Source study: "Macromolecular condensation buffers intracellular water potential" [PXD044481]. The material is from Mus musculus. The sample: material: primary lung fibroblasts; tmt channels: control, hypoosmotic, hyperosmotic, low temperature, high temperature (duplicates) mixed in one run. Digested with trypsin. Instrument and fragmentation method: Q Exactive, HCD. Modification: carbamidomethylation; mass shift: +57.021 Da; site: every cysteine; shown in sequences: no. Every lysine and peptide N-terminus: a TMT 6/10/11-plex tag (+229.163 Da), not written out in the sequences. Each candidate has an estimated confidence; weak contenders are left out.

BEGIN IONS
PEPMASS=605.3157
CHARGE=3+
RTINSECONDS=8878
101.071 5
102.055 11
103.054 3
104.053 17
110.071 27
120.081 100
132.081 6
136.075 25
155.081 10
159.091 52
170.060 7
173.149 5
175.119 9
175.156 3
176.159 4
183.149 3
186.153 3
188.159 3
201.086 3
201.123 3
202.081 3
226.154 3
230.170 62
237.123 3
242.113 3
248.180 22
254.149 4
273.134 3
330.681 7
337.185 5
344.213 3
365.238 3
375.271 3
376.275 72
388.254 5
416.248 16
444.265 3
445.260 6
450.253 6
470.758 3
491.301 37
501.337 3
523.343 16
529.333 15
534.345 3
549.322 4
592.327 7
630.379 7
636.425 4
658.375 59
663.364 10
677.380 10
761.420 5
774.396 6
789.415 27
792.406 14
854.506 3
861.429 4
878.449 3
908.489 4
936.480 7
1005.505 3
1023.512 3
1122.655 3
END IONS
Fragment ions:
ion	m/z
imm(E)	102.055
imm(M)	104.053
imm(F)	120.081
imm(W)	159.091
internal SN	202.081
intact tag	230.170
y(3)-NH3++	330.681
y(1)	376.275
a(1)	388.254
b(1)	416.248
y(2)	491.301
a(2)	501.337
b(2)	529.333
a(3)	630.379
b(3)	658.375
y(3)	677.380
a(4)	761.420
y(4)-NH3	774.396
b(4)	789.415
y(5)-NH3	861.429
y(5)	878.449
a(5)	908.489
b(5)	936.480
b(6)-H2O	1005.505
b(6)	1023.512
Call: WLEMFSNWDK
Match probability: 99%
Calculated monoisotopic mass: 1812.9275 Da
Error: -1.2 ppm
Backbone bonds with an ion: 9 of 9
From protein: TBC1 domain family member 10B (Tbc1d10b, Q8BHL3)
Measured neutral mass: 1812.925 Da